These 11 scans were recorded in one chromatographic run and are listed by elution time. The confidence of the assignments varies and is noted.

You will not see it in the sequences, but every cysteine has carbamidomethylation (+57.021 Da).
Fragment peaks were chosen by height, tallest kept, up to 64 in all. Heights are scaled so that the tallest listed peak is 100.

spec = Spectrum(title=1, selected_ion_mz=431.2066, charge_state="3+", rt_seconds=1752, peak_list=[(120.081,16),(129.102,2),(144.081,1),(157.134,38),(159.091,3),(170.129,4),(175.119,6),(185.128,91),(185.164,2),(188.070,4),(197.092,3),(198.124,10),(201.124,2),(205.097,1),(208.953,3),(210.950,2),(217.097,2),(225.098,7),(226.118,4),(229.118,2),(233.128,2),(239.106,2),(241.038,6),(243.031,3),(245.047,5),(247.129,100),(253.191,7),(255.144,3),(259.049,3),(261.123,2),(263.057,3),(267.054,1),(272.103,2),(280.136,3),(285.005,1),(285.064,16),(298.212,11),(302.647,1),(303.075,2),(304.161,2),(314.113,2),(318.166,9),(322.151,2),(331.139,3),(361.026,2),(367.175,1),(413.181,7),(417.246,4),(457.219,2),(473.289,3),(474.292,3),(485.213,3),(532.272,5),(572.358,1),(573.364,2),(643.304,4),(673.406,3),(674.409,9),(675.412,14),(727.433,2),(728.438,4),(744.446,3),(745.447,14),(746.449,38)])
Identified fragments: [(175.119, "y1 +R"), (304.161, "y2 +E"), (417.246, "y3 +L"), (532.272, "y4 +D"), (225.098, "b2 +SH"), (322.151, "b3 +P"), (485.213, "b4 +Y"), (643.304, "y5-NH3"), (457.219, "a4"), (120.081, "imm. F")]
Putative peptide: SHPYFQDLER, probable
Molecular formula: C58H82N16O18 | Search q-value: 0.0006

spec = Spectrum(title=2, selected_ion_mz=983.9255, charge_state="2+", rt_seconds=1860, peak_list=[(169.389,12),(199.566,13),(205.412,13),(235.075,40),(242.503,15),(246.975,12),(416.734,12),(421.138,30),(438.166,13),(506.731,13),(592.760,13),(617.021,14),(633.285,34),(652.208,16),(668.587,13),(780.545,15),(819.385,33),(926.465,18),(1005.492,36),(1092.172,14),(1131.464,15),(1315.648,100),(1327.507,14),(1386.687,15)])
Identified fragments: [(633.285, "y6"), (819.385, "y8 +SV"), (1005.492, "y10 +SV"), (1315.648, "y13 +PNV"), (1386.687, "y14 +A"), (235.075, "b2 +M(+15.99)S"), (421.138, "b4 +GE"), (652.208, "b6 +CA")]
Putative peptide: M(+15.99)SGECAPNVSVSVSTSHTT, probable
Molecular formula: C77H127N23O33S2 | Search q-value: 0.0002

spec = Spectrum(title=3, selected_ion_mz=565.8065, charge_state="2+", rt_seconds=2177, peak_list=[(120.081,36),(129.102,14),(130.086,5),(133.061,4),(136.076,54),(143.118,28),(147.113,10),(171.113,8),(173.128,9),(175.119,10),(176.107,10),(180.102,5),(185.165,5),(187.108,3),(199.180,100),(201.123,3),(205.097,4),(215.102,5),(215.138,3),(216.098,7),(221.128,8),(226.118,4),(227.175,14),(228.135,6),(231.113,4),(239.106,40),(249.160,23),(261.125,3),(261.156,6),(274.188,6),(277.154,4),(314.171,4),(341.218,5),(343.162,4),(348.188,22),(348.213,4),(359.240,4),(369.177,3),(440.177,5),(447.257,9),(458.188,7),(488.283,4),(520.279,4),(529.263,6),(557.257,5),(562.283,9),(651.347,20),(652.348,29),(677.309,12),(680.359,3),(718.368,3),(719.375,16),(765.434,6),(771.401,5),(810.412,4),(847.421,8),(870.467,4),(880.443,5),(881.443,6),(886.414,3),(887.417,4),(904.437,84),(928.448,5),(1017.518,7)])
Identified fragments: [(147.113, "y1 +K"), (261.156, "y2 +N"), (348.188, "y3 +S"), (447.257, "y4 +V"), (562.283, "y5 +D"), (677.309, "y6 +D"), (847.421, "y8 +GL"), (904.437, "y9 +G"), (1017.518, "y10 +I"), (227.175, "b2 +LI"), (341.218, "b4 +GG"), (129.102, "y1-H2O"), (130.086, "y1-NH3"), (887.417, "y9-NH3"), (199.180, "a2"), (228.135, "int(IGG)"), (343.162, "int(GGLD)")]
Putative peptide: LIGGLDDVSNK, secure
Molecular formula: C48H83N13O18 | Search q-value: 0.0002

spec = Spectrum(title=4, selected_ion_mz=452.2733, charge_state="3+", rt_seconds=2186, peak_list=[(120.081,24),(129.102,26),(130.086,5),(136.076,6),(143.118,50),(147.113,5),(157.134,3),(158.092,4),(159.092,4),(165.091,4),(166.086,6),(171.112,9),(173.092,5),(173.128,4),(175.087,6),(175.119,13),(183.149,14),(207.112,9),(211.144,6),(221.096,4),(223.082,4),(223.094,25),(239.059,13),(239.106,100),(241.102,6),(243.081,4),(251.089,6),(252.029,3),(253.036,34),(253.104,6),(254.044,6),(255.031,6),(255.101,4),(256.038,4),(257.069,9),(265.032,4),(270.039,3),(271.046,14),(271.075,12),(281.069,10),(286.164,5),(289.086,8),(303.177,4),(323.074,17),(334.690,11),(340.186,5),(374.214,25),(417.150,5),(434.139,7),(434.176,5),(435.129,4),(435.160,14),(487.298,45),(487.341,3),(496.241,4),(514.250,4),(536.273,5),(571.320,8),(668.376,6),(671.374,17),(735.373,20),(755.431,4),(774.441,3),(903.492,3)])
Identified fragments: [(175.119, "y1 +R"), (303.177, "y2 +Q"), (374.214, "y3 +A"), (487.298, "y4 +L"), (774.441, "y7 +SSI"), (903.492, "y8 +E"), (755.431, "b7"), (158.092, "y1-NH3")]
Putative peptide: LKPIESSILAQR, probable
Molecular formula: C60H107N17O18 | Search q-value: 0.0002

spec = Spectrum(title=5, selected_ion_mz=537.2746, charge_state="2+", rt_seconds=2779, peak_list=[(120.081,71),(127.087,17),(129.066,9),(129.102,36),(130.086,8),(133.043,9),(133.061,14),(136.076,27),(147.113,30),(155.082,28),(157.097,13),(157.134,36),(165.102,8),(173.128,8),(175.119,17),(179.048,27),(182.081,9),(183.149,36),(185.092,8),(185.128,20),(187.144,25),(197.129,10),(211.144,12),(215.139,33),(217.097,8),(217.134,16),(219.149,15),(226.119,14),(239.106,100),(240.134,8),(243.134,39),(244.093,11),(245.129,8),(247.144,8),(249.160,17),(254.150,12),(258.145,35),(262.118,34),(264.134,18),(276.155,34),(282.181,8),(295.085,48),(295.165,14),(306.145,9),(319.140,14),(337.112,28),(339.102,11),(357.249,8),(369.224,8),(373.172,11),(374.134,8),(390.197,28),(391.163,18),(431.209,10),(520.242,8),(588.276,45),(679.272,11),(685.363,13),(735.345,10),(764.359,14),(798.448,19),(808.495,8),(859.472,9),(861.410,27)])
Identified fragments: [(182.081, "y1 +Y"), (319.140, "y2 +H"), (588.276, "y5 +PAT"), (735.345, "y6 +F"), (185.128, "b2 +LA"), (157.134, "a2"), (120.081, "imm. F"), (136.076, "imm. Y")]
Putative peptide: LAGPFPATHY, favoured

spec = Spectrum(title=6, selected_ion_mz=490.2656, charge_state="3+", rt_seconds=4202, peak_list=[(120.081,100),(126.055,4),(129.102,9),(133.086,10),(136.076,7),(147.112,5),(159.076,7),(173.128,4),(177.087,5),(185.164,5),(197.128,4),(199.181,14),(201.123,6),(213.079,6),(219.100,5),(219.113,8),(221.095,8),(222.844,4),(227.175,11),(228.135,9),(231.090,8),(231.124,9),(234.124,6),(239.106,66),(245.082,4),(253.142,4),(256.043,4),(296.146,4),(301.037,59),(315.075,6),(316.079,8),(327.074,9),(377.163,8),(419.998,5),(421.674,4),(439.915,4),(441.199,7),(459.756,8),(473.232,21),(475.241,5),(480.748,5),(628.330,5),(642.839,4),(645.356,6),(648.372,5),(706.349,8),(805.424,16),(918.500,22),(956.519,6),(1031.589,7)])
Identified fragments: [(177.087, "y2 +AS"), (706.349, "b6"), (805.424, "b7 +V"), (918.500, "b8 +L"), (459.756, "b8^2"), (1031.589, "b9 +I"), (159.076, "y2-H2O"), (441.199, "int(PEVD)"), (120.081, "imm. F")]
Putative peptide: KHPEVDVLINFAS, favoured

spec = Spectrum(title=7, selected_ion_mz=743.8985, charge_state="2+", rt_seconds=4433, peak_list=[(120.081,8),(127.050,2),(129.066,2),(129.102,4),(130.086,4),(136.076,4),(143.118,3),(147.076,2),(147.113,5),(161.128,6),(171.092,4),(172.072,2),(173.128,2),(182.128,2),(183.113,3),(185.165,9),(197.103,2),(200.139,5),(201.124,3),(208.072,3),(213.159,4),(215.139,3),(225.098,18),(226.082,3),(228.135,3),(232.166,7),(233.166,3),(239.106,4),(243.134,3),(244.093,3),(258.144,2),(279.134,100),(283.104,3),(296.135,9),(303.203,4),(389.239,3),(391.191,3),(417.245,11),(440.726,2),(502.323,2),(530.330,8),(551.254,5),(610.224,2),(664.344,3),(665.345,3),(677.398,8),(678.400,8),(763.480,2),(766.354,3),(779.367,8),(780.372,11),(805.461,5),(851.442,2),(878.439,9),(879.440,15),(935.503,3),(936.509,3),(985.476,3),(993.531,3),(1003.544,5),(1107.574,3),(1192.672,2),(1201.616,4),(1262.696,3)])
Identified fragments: [(147.113, "y1 +K"), (389.239, "y3 +LE"), (502.323, "y4 +I"), (1262.696, "y11"), (225.098, "b2 +SH"), (296.135, "b3 +A"), (985.476, "b9"), (129.102, "y1-H2O"), (130.086, "y1-NH3"), (258.144, "y2-H2O"), (197.103, "a2"), (120.081, "imm. F")]
Putative peptide: SHATQAIFEILEK, favoured

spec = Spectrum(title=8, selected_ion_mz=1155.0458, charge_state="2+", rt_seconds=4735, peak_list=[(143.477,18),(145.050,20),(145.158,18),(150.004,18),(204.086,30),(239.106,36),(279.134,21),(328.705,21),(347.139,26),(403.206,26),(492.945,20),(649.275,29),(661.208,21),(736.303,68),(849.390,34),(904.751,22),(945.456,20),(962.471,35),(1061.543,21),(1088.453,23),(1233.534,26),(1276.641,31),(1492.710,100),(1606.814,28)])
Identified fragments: [(403.206, "y3 +NNR"), (649.275, "y5 +MD"), (736.303, "y6 +S"), (849.390, "y7 +L"), (962.471, "y8 +I"), (1061.543, "y9 +V"), (1276.641, "y11 +TN"), (1492.710, "y13 +SE"), (347.139, "b3 +SQM"), (945.456, "y8-NH3")]
Putative peptide: SQMQTQISETNVILSMDNNR, probable
Molecular formula: C92H157N29O36S2 | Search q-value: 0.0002

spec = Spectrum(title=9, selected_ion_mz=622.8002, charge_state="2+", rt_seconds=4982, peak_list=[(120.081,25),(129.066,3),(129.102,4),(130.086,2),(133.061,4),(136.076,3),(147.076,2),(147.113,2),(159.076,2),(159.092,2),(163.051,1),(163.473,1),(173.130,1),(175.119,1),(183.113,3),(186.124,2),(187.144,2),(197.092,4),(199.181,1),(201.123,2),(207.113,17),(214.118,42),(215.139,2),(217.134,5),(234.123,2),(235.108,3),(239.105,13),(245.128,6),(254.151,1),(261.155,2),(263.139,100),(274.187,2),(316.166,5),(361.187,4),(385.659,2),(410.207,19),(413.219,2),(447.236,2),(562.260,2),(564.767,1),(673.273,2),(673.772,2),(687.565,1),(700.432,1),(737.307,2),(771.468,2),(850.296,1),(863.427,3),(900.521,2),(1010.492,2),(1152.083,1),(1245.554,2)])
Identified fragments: [(147.113, "y1 +K"), (261.155, "y2 +N"), (447.236, "y3 +W"), (562.260, "y4 +D"), (863.427, "y7 +STI"), (1010.492, "y8 +F"), (235.108, "b2 +SF"), (129.102, "y1-H2O"), (130.086, "y1-NH3"), (207.113, "a2"), (120.081, "imm. F"), (159.092, "imm. W")]
Putative peptide: SFFSTIDWNK, probable
Molecular formula: C59H81N13O17 | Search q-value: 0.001

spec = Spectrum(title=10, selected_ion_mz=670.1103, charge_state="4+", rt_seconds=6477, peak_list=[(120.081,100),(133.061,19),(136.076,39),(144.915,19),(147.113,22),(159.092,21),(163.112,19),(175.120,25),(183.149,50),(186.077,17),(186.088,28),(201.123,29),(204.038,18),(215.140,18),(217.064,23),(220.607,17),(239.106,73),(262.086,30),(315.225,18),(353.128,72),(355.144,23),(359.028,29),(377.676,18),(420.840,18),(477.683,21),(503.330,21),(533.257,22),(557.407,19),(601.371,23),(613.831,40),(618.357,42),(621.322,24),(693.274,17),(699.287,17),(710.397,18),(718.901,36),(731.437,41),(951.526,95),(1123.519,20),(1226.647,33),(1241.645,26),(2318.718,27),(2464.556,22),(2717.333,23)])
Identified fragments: [(175.120, "y1 +R"), (503.330, "y4 +SLK"), (618.357, "y5 +D"), (731.437, "y6 +I"), (951.526, "y8 +GY"), (1226.647, "y10 +FQ"), (613.831, "y10^2"), (718.901, "y12^2 +PI"), (262.086, "b2 +M(+15.99)N"), (1241.645, "b11"), (621.322, "b11^2"), (710.397, "y12-NH3^2"), (186.088, "int(QG)"), (201.123, "int(SL)"), (120.081, "imm. F"), (136.076, "imm. Y")]
Putative peptide: M(+15.99)NVGTRPINLEPIFQGYIDSLKR, probable
Molecular formula: C119H193N33O35S | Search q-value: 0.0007

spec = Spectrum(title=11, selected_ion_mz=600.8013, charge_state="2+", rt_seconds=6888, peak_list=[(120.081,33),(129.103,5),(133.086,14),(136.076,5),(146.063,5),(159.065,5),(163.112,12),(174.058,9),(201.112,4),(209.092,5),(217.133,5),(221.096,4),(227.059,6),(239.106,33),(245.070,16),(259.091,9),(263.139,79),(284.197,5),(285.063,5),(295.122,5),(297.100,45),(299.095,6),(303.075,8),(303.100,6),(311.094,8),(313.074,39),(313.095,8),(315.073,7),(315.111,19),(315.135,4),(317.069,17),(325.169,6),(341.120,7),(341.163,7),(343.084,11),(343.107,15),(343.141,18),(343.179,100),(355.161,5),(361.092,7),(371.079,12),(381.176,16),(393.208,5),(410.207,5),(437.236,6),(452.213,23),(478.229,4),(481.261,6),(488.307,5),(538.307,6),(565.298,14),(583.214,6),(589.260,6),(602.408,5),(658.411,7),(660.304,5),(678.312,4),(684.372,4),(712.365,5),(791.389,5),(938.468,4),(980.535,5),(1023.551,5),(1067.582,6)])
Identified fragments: [(263.139, "y2 +PF"), (410.207, "y3 +F"), (478.229, "b5"), (678.312, "b7 +EA"), (791.389, "b8 +I"), (938.468, "b9 +F"), (209.092, "b2-H2O"), (589.260, "b6-H2O"), (660.304, "b7-H2O"), (120.081, "imm. F")]
Putative peptide: EPPPGEAIFPF, favoured

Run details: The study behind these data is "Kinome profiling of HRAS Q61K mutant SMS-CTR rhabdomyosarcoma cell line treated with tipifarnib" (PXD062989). The biological source of the sample is Homo sapiens. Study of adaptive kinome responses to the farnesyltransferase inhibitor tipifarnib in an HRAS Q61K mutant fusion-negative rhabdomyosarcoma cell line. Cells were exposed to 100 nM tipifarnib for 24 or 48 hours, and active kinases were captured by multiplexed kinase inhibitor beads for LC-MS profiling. Sample details: strain: SMS-CTR; material: rhabdomyosarcoma cell line; genotype: HRAS Q61K mutant; extract: multiplexed kinase inhibitor bead enrichment. Digestion protease: trypsin. Mass spectrometer Q Exactive HF, fragmentation HCD.